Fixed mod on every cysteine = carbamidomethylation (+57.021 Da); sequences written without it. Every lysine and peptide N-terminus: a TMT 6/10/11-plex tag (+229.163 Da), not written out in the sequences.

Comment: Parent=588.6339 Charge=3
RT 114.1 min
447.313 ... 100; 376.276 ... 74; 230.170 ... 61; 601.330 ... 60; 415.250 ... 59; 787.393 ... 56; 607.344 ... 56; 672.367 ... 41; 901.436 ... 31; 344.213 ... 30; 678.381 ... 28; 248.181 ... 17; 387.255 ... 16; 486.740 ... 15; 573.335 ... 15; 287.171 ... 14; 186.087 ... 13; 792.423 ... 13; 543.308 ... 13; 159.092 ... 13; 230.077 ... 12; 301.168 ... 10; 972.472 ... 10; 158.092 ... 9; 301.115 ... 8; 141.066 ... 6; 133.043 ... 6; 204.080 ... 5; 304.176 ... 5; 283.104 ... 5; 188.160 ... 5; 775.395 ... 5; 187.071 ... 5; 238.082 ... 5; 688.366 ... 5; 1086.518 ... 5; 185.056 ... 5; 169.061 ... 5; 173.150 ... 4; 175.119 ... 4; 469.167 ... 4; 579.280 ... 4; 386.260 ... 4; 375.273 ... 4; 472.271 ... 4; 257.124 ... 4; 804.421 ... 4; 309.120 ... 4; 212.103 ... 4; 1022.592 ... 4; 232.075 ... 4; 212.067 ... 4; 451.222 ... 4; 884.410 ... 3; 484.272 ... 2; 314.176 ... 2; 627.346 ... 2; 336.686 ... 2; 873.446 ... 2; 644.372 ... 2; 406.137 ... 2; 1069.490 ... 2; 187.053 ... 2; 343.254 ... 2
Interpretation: NAWADNANACAK
Conf.: 99%
Modified residues: only the fixed ones | Formula: C69[13C]8H120N20[15N]2O23S | Theoretical neutral mass: 1762.8826 Da | Bonds covered: 11 of 11 | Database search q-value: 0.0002 | Source protein: Phosphatidylinositol-3-phosphatase SAC1 (SACM1L, Q9NTJ5) | Protein's organism: Homo sapiens | Measured neutral mass: 1762.880 Da | Order not fixed by the main ion series: none
Annotation:
| m/z | ion |
|---|---|
| 447.313 | y2 |
| 376.276 | y1 |
| 230.170 | cleaved tag |
| 601.330 | b3 |
| 415.250 | b2 |
| 787.393 | b5 |
| 607.344 | y3 |
| 672.367 | b4 |
| 901.436 | b6 |
| 344.213 | b1 |
| 678.381 | y4 |
| 387.255 | a2 |
| 573.335 | a3 |
| 186.087 | int. NA |
| 792.423 | y5 |
| 159.092 | imm. W |
| 230.077 | int. DN |
| 972.472 | b7 |
| 158.092 | int. NA-CO |
| 301.115 | int. ADN |
| 133.043 | imm. C(cam) |
| 204.080 | int. AC-CO |
| 304.176 | y3 2+ |
| 775.395 | y5-NH3 |
| 187.071 | int. AD |
| 1086.518 | b8 |
| 257.124 | int. ANA |
| 232.075 | int. AC |
| 884.410 | b6-NH3 |
| 873.446 | a6 |
| 644.372 | a4 |
| 1069.490 | b8-NH3 |

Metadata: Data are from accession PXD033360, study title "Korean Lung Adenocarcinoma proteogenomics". The sample under study is from Homo sapiens. Conditions of this sample: material: lung tissue; clinical group: never-smoker lung adenocarcinoma without EGFR or ALK alteration; extract: tryptic peptides, high-pH reversed-phase fraction, global proteome; fraction: 17. Digest: trypsin. Peptides were fragmented with HCD and the spectra were recorded on Q Exactive.